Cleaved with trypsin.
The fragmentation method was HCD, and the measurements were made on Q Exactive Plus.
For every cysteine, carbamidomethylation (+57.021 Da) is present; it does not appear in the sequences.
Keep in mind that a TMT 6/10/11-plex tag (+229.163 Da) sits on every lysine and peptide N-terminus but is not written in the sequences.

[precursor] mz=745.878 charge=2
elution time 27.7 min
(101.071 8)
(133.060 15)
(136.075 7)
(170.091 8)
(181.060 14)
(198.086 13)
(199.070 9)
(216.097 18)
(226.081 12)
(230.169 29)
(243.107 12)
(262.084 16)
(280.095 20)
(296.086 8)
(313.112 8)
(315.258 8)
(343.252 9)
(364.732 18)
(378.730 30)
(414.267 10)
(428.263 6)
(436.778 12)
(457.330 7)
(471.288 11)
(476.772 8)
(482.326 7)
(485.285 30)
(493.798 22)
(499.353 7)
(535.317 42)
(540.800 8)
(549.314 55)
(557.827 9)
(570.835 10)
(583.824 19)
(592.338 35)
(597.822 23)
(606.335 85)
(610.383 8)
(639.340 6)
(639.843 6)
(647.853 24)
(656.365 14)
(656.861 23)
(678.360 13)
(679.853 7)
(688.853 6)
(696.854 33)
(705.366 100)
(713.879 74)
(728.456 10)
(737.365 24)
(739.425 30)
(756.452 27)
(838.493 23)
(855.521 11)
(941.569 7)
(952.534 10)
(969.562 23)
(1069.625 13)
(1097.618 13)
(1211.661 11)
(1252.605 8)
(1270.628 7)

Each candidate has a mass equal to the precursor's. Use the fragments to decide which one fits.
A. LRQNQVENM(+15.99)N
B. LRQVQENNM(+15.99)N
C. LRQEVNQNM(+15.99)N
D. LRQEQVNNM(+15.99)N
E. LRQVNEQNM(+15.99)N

Answer: C
Matching the b and y ions to the spectrum gives 9 for A, 9 for B, 14 for C, 10 for D and 11 for E.

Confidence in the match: confident, 99%
Assignments: immonium Q = 101.071; y1 = 133.060; y2-CH4SO = 216.097; whole tag = 230.169; y2-H2O = 262.084; y2 = 280.095; a1 = 315.258; b1 = 343.252; b5^2+ = 428.263; b6-NH3^2+ = 476.772; b2-NH3 = 482.326; b6^2+ = 485.285; b2 = 499.353; b7-NH3^2+ = 540.800; b7^2+ = 549.314; b8-NH3^2+ = 597.822; b8^2+ = 606.335; b3-NH3 = 610.383; b9^2+ = 679.853; prec-CH4SO^2+ = 713.879; a4 = 728.456; prec-NH3^2+ = 737.365; b4-NH3 = 739.425; b4 = 756.452; b5-NH3 = 838.493; b5 = 855.521; a6 = 941.569; b6-NH3 = 952.534; b6 = 969.562; a7 = 1069.625; b7 = 1097.618; b8 = 1211.661